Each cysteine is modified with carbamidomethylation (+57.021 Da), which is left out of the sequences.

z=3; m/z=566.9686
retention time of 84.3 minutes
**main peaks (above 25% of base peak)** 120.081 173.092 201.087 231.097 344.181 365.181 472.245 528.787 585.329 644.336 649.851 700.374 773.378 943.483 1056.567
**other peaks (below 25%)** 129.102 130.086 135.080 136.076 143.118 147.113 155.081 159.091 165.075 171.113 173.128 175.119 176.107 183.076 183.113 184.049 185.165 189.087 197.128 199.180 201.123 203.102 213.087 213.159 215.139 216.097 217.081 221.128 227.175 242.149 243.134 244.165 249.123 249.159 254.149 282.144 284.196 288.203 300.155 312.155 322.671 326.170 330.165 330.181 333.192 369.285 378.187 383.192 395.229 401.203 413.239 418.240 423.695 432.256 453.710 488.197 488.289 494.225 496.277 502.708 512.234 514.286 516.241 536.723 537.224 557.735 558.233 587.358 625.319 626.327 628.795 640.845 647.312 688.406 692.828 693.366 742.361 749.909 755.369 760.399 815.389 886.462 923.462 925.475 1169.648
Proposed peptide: EAVTEILGIEPDREK
Est. probability: 0.99
Calculated monoisotopic mass: 1697.8836 Da | Precursor error: +0.2 ppm | Share of listed intensity explained: 71% | Source protein: Translin (TSN, Q15631) | Protein's organism: Homo sapiens | Measured neutral mass: 1697.884 Da | Residues whose order the peaks leave open: E1-A2, P11-D12, R13-E14
Peak labels: 147.113 is y1, 432.256 is y3, 644.336 is y5, 322.671 is y5^2+, 773.378 is y6, 886.462 is y7, 943.483 is y8, 472.245 is y8^2+, 1056.567 is y9, 528.787 is y9^2+, 1169.648 is y10, 585.329 is y10^2+, 649.851 is y11^2+, 700.374 is y12^2+, 749.909 is y13^2+, 201.087 is b2, 300.155 is b3, 401.203 is b4, 129.102 is y1-H2O, 130.086 is y1-NH3, 626.327 is y5-H2O, 755.369 is y6-H2O, 378.187 is y6-H2O^2+, 925.475 is y8-H2O, 640.845 is y11-H2O^2+, 183.076 is b2-H2O, 282.144 is b3-H2O, 383.192 is b4-H2O, 512.234 is b5-H2O, 625.319 is b6-H2O, 173.092 is a2, 143.118 is int AV-CO, 171.113 is int AV, 173.128 is int VT-CO, 183.113 is int VT-H2O, 199.180 is int IL-CO, 201.123 is int VT, 203.102 is int TE-CO, 213.087 is int PD, 215.139 is int EI-CO, 227.175 is int IL, 231.097 is int TE, 243.134 is int EI, 284.196 is int ILG, 312.155 is int VTE-H2O, 326.170 is int TEI-H2O, 330.165 is int VTE, 344.181 is int TEI, 413.239 is int EILG

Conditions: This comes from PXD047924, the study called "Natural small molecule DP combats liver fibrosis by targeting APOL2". Organism(s): Homo sapiens. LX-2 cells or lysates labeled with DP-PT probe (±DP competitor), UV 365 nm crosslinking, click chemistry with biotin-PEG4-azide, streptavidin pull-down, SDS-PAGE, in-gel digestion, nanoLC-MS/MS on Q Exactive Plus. Sample conditions: strain: LX-2; material: hepatic stellate cells (live-cell labeling); comparison: 20 µM DP-PT probe versus 20 µM DP-PT probe plus 100 µM DP. For digestion, trypsin was used. Spectra were acquired by HCD fragmentation.